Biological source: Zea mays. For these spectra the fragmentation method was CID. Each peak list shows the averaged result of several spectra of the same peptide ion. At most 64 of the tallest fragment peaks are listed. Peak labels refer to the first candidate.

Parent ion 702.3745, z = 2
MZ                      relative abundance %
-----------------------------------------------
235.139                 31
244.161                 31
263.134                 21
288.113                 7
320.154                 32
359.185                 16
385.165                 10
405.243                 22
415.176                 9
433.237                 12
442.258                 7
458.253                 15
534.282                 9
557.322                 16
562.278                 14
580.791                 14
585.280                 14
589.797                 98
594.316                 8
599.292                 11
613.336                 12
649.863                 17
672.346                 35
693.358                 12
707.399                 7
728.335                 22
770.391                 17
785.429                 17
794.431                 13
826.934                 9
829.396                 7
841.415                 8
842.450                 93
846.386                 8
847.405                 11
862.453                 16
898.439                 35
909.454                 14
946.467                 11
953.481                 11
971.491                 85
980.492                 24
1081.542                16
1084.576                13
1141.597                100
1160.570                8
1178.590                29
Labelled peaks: 244.161 [y2]; 359.185 [y3]; 458.253 [y4]; 557.322 [y5]; 672.346 [y6]; 785.429 [y7]; 842.450 [y8]; 971.491 [y9]; 1084.576 [y10]; 1141.597 [y11]; 263.134 [b2]; 320.154 [b3]; 433.237 [b4]; 562.278 [b5]; 847.405 [b8]; 946.467 [b9]; 1160.570 [b11]; 953.481 [y9-18]; 534.282 [y10-17(2+)]; 829.396 [b8-18]; 235.139 [a2]; 405.243 [a4]; 693.358 [precursor-18(2+)]; 415.176 [internal EGLD]
Ranking:
#1 YVGLEGLDVVDPK	confident
Formula: C64H102N14O21 | Monoisotopic mass: 1402.7344 Da | Cleavages seen: 10 of 12 | Stretches of unproven order: Y1-V2, P12-K13